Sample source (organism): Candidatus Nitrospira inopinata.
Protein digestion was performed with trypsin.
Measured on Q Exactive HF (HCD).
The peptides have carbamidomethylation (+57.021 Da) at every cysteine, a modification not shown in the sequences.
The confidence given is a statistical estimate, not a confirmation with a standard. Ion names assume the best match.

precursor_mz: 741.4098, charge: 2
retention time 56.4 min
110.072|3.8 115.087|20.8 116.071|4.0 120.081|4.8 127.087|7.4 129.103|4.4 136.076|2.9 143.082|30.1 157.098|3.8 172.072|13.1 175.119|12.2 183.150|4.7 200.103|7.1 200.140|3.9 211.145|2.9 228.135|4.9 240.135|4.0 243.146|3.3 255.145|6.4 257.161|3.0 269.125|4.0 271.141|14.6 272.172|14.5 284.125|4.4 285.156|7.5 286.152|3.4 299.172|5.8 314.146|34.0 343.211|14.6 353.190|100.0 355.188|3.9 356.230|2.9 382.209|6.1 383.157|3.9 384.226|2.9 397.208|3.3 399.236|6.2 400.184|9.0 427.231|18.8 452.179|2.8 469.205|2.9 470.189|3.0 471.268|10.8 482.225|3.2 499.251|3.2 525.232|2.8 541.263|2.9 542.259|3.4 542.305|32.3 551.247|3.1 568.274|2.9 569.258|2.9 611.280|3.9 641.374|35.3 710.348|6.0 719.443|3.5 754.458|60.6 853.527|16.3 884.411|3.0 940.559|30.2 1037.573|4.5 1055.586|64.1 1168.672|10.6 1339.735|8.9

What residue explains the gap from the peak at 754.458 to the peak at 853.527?
The gap comes to 99.069. The residue that fits is valine (V), residue mass 99.068.

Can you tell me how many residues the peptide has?
The peptide has 14 residues.

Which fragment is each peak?
175.12,y1 +R
272.17,y2 +P
343.21,y3 +A
471.27,y4 +Q
542.31,y5 +A
641.37,y6 +V
754.46,y7 +I
853.53,y8 +V
940.56,y9 +S
1055.59,y10 +D
1168.67,y11 +I
1339.74,y13 +GN
143.08,b1 +[+43.0058]-V
200.10,b2 +G
314.15,b3 +N
427.23,b4 +I
542.26,b5 +D
255.15,y2-NH3
1037.57,y10-H2O
525.23,b5-NH3
611.28,b6-H2O
710.35,b7-H2O
115.09,a1
286.15,a3
399.24,a4
172.07,int(GN)
200.14,int(NI-CO)
228.14,int(NI)
271.14,int(AQA)
285.16,int(GNI)
299.17,int(VAQ)
400.18,int(GNID)

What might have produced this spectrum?
[+43.0058]-VGNIDSVIVAQAPR
Est. probability: 85%
Other possibilities: something unlisted, probability 15%

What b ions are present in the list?
b1, b2, b3, b4 and b5.

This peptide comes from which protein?
2-C-methyl-D-erythritol 2,4-cyclodiphosphate synthase (ispF, A0A0S4KXW8), residues 91 to 104.

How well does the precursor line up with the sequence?
The mass error is +3.5 ppm, as the calculated m/z is 741.4072.

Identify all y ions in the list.
y1, y2, y3, y4, y5, y6, y7, y8, y9, y10, y11 and y13.